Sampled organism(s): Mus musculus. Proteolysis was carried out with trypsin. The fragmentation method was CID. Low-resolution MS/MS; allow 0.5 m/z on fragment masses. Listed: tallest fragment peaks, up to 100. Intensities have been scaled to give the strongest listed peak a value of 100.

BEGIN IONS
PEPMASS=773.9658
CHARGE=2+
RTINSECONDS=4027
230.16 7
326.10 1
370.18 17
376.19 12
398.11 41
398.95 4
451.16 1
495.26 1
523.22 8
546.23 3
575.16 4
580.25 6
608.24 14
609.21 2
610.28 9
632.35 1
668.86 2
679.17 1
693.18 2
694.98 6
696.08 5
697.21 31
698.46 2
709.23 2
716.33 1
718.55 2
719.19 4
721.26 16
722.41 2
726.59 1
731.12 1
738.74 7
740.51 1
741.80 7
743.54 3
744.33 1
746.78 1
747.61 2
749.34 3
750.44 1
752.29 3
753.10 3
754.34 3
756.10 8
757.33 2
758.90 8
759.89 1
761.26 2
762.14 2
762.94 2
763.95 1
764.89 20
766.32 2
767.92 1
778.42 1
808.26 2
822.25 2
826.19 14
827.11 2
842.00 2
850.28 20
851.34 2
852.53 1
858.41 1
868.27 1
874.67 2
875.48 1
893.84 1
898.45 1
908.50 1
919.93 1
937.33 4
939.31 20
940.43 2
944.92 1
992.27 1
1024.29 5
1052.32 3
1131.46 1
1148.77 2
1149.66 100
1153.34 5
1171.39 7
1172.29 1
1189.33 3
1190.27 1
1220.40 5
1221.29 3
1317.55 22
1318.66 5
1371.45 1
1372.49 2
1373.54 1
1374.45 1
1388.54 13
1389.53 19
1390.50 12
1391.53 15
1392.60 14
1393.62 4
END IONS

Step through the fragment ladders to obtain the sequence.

With m/z 773.9658 and charge 2+, the precursor has a neutral mass of 1545.917 Da.

y-ion ladder, read starting at the C-terminus, from H2O plus a proton (19.018):
y1 376.19: +357.17 = K(+229.16)
y2 523.22: +147.03 = F
y3 610.28: +87.06 = S
y4 697.21: +86.93 = S
y5 826.19: +128.98 = E
y6 939.31: +113.12 = L/I
y7 1052.32: +113.01 = L/I
y8 1149.66: +97.34 = P
y9 1220.40: +70.74 = A
What remains between the final y ion and the whole peptide (MH+)? 326.52 = P with the terminal +229.16

We read the b series from the N-terminus, starting from a proton (1.007):
b2 398.11: +397.10 = tentatively A + P, after taking off the terminal +229.16, order unknown
b4 608.24: +210.13 = tentatively L/I + P, order unknown
b5 721.26: +113.02 = L/I
b6 850.28: +129.02 = E
b7 937.33: +87.05 = S
b8 1024.29: +86.96 = S
b9 1171.39: +147.10 = F
Gap between the last b ion and the whole peptide (MH+, less water): 357.52 = K(+229.16)

Record: peptide [+229.1629]-PAPILESSFK[+229.1629], matched; mass 1545.917 Da, calculated. Caveat: nothing in these steps tells L from I.

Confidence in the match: 99%
Explained peaks:
mz,ion
1149.66,y(8)
398.11,b(2)
697.21,y(4)
764.89,parent-H2O 2+
939.31,y(6)
850.28,b(6)
370.18,a(2)
721.26,b(5)
826.19,y(5)
608.24,b(4)
376.19,y(1)
610.28,y(3)
523.22,y(2)
1171.39,b(9)
580.25,a(4)
1220.40,y(9)
1153.34,b(9)-H2O
1024.29,b(8)
398.95,b(2) M+1
937.33,b(7)
575.16,y(8) 2+
1052.32,y(7)
1221.29,y(9) M+1
851.34,b(6) M+1
808.26,y(5)-H2O
722.41,b(5) M+1
609.21,b(4) M+1
940.43,y(6) M+1
827.11,y(5) M+1
1172.29,b(9) M+1